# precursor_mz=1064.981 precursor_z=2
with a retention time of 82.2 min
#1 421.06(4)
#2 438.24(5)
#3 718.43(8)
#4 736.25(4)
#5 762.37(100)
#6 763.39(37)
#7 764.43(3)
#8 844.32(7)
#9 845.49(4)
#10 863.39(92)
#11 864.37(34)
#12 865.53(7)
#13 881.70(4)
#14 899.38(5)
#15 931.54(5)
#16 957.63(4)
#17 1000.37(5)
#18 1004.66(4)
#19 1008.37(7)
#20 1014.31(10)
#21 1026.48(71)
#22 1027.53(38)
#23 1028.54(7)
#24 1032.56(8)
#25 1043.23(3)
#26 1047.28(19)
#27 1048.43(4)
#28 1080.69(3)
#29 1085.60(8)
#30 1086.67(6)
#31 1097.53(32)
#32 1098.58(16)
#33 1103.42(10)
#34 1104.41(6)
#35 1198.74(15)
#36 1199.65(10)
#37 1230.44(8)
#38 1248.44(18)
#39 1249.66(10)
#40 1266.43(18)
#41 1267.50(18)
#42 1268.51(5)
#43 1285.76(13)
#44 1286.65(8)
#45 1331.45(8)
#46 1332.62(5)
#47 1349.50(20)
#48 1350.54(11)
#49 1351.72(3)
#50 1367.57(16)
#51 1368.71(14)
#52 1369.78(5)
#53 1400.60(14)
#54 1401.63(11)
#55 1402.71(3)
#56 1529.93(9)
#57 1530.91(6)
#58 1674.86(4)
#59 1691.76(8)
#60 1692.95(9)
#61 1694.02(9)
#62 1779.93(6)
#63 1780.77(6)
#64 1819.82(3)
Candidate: YWSYEDSTAYTPNIQYK [0.99]
Intensity explained: 77%; Cleavages seen: 10 of 16; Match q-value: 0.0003; Species: Thermaerobacillus caldiproteolyticus; Order taken from the database: Y1-W2, S3-E5, P12-I14, Y16-K17
Peaks accounted for: y6 762.37 | y7 863.39 | y8 1026.48 | y8 iso1 1027.53 | y6 iso1 763.39 | y7 iso1 864.37 | y9 1097.53 | b11-H2O 1349.50 | b10-H2O 1248.44 | b10 1266.43 | b10 iso1 1267.50 | y9 iso1 1098.58 | b11 1367.57 | y10 1198.74 | y12 1400.60 | b11 iso1 1368.71 | y11 1285.76 | y12 iso1 1401.63 | b11-H2O iso1 1350.54 | y10 iso1 1199.65 | b8-H2O 1014.31 | b9 1103.42 | y11 iso1 1286.65 | b8 1032.56 | b14 1691.76 | b6 844.32 | y15 iso1 1780.77 | b9 iso1 1104.41 | y15 1779.93 | y3 438.24 | b15 1819.82

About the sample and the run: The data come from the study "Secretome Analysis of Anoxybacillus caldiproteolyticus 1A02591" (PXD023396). The biological source of the sample is Thermaerobacillus caldiproteolyticus. Recorded for this sample: strain: 1A02591; material: culture supernatant (secretome); medium: casein medium (0.3% casein, 0.2% yeast extract, artificial seawater, pH 7.5); time: 12 h growth at 55°C; extract: TCA/acetone precipitated proteins, trypsin digest; genome: JAEILW000000000. Cleavage enzyme: trypsin. Measured on LTQ Orbitrap Elite (CID). Fragment masses are of low resolution, good to about 0.5 m/z.